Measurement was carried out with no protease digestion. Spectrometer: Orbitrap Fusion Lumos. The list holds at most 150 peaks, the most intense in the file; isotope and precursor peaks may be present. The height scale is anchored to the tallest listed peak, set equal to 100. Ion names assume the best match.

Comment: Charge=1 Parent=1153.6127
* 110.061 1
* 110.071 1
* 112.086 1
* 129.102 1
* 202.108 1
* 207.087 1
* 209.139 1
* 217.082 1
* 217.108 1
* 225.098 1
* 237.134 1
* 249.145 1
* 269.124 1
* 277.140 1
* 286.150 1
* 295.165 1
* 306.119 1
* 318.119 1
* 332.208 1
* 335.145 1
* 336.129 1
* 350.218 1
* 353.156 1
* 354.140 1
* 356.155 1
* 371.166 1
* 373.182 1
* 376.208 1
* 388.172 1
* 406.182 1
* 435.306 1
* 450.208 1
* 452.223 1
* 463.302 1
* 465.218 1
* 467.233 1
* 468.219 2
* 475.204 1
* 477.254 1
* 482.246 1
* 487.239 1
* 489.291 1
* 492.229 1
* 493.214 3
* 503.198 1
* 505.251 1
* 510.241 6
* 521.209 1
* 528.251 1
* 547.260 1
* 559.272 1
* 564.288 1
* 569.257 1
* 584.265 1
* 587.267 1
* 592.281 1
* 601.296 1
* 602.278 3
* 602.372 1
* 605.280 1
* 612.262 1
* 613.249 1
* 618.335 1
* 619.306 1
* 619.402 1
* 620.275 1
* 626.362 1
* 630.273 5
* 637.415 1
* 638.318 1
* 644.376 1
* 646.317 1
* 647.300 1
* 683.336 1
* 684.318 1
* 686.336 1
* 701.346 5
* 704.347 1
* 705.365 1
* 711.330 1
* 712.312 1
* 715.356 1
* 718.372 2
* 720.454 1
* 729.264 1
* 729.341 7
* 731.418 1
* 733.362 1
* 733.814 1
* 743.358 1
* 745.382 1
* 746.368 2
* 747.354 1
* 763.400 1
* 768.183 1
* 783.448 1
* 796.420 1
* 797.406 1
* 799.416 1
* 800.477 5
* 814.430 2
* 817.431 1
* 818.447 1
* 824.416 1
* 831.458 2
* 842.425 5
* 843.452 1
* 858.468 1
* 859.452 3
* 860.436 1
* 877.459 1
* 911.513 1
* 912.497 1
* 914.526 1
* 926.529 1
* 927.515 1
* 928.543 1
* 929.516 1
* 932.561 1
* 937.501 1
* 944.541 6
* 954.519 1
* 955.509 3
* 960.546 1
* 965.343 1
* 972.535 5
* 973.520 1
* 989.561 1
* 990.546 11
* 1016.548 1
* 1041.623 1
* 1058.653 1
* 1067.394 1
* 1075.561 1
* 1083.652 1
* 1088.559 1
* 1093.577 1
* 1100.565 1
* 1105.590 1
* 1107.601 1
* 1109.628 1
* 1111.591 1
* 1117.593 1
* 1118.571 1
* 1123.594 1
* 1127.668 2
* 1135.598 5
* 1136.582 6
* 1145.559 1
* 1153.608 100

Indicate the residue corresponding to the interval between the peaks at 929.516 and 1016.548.
The two peaks differ by 87.032; this matches serine (S), residue mass 87.032.

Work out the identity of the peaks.
295.17 (y2), 644.38 (y5), 800.48 (y6), 929.52 (y7), 1016.55 (y8), 225.10 (b2), 354.14 (b3), 510.24 (b4), 647.30 (b5), 746.37 (b6), 859.45 (b7), 972.54 (b8), 783.45 (y6-NH3), 911.51 (y7-H2O), 912.50 (y7-NH3), 492.23 (b4-H2O), 493.21 (b4-NH3), 630.27 (b5-NH3), 729.34 (b6-NH3), 842.43 (b7-NH3), 954.52 (b8-H2O), 955.51 (b8-NH3), 482.25 (a4), 619.31 (a5), 718.37 (a6), 831.46 (a7), 944.54 (a8), 1135.60 (p-H2O), 1136.58 (p-NH3), 1153.61 (p), 209.14 (internal HV-CO), 217.08 (internal SE), 237.13 (internal HV), 286.15 (internal ER), 350.22 (internal HVL), 373.18 (internal SER), 463.30 (internal HVLL), 110.07 (imm(H)), 112.09 (imm(R-NH3))

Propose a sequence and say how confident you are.
HSERHVLLY, 99%

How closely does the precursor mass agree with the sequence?
m/z calculated: 1153.6113. Resulting error: +1.2 ppm.